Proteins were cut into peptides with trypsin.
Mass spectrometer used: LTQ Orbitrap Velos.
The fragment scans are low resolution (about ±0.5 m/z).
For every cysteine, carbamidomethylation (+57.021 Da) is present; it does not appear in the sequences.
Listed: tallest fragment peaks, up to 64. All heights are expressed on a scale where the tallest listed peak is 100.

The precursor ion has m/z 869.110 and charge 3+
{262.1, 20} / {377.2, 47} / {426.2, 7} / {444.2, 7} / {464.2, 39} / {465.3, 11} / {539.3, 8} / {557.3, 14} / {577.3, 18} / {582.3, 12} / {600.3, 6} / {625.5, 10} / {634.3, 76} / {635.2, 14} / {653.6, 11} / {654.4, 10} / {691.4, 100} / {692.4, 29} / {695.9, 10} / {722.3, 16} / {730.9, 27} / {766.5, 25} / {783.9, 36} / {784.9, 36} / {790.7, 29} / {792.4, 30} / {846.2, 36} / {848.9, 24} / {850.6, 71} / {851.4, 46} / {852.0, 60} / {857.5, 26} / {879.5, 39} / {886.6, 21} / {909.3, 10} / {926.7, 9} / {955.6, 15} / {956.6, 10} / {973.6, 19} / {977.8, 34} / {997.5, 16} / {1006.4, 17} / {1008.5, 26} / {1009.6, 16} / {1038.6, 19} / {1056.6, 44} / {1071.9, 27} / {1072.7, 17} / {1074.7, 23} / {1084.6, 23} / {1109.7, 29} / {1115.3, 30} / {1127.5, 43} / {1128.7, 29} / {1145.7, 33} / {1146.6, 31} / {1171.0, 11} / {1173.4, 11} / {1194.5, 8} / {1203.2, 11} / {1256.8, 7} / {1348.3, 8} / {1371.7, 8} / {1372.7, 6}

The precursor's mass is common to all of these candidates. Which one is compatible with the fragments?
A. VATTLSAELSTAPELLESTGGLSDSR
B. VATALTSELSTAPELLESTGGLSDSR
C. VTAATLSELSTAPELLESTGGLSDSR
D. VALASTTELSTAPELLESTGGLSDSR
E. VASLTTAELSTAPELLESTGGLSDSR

The answer is C, VTAATLSELSTAPELLESTGGLSDSR.

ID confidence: very high
Peak labels:
262.1  y2
377.2  y3
426.2  b5-H2O
444.2  b5
464.2  y4
465.3  y4 isotope
539.3  b6-H2O
557.3  b6
577.3  y5
634.3  y6
635.2  y6 isotope
691.4  y7
692.4  y7 isotope
730.9  y14(2+)
766.5  y15(2+)
792.4  y8
879.5  y9
886.6  b9
955.6  b10-H2O
956.6  b10-H2O isotope
973.6  b10
1008.5  y10
1009.6  y10 isotope
1056.6  b11-H2O
1071.9  b22(2+)
1074.7  b11
1115.3  b23(2+)
1145.7  b12
1203.2  y24(2+)
1371.7  b14
1372.7  b14 isotope